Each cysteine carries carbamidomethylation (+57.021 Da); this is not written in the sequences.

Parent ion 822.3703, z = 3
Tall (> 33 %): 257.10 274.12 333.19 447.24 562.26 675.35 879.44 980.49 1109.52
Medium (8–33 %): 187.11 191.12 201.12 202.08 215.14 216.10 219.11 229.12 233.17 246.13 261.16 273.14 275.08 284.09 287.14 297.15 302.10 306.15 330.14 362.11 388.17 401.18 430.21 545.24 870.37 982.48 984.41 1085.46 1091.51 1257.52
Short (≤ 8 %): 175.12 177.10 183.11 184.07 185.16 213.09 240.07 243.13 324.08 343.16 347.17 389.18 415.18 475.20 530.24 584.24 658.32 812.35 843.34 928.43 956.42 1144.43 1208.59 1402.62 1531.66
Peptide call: LCNSQAFIEGDVETGFIDNWK and a sodium ion in place of a proton (+21.982 Da), position not fixed by the fragments
Estimated confidence: probable
Other possibilities: none close
Observed mass: 2464.089 Da
Fragment assignments: 274.12 [b2], 562.26 [y4], 879.44 [y7], 980.49 [y8], 447.24 [y3], 675.35 [y5], 333.19 [y2], 1109.52 [y9], 1257.52 [b11], 246.13 [a2], 233.17 [internal-FI-CO], 275.08 [internal-CN], 401.18 [internal-NSQA], 1091.51 [y9-H2O], 229.12 [internal-VE], 430.21 [y3-NH3], 287.14 [internal-SQA], 216.10 [internal-SQ], 330.14 [internal-NSQ], 545.24 [y4-NH3], 201.12 [internal-VE-CO], 306.15 [internal-TGF], 261.16 [internal-FI], 191.12 [internal-AF-CO], 202.08 [internal-NS], 362.11 [internal-CNS], 215.14 [internal-IE-CO], 388.17 [b3], 219.11 [internal-AF], 243.13 [internal-IE], 1402.62 [y12], 343.16 [internal-IDN], 475.20 [b4], 324.08 [internal-EGD(na)], 1531.66 [y13], 658.32 [y5-NH3], 184.07 [internal-NS-H2O], 347.17 [internal-QAF], 1208.59 [y10]

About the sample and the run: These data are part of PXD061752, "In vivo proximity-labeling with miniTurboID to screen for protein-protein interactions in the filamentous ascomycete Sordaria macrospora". Organism(s): Sordaria macrospora. Proteolysis was carried out with trypsin. Instrument | Q Exactive HF. These are deconvoluted peaks, so an ion of higher charge, the precursor included, can appear at its 1+ m/z.